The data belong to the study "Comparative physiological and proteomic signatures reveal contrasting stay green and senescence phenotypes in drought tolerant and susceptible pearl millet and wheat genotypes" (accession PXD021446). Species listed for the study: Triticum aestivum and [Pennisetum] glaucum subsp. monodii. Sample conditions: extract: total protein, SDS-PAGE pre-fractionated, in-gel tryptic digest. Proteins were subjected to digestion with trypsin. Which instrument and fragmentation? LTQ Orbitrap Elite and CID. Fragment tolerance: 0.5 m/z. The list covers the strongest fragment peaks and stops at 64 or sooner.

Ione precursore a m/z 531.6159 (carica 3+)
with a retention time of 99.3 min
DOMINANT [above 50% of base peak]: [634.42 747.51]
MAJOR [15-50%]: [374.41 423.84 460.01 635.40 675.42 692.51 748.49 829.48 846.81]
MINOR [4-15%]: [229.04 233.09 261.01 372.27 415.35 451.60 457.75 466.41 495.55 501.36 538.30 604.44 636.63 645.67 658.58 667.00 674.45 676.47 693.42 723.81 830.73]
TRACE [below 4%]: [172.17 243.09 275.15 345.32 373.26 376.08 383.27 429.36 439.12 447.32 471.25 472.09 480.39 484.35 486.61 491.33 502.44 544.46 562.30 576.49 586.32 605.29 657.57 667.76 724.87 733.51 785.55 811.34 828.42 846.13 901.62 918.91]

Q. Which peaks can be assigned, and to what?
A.
372.27 y4
634.42 y6 +DF
747.51 y7 +I
374.41 y7^2
460.01 y8^2 +K[Carbamyl]
495.55 y9^2 +A
667.00 y12^2 +DDL
491.33 b4
604.44 b5 +L
675.42 b6 +A
423.84 b7^2 +K[Carbamyl]
480.39 b8^2 +I
501.36 y5-18
586.32 b5-18
829.48 b7-17
373.26 y4 13C
502.44 y5-18 13C
605.29 b5 13C
635.40 y6 13C
676.47 b6 13C
748.49 y7 13C

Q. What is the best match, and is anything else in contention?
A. FLDDLAK[Carbamyl]IDFPGAK, high, 90%

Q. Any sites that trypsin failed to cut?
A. Missed cleavages: none.

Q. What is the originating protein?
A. Salt stress root protein RS1 (LOC123060814, A0A3B6EFP8, Triticum aestivum), residues 86 to 99; number of other genes with the same peptide: 4.

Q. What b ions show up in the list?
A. b4, b5, b6, b7 and b8.

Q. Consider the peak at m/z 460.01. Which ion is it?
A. At m/z 460.01: y8^2, corresponding to the last 8 residues (KIDFPGAK), charge 2+.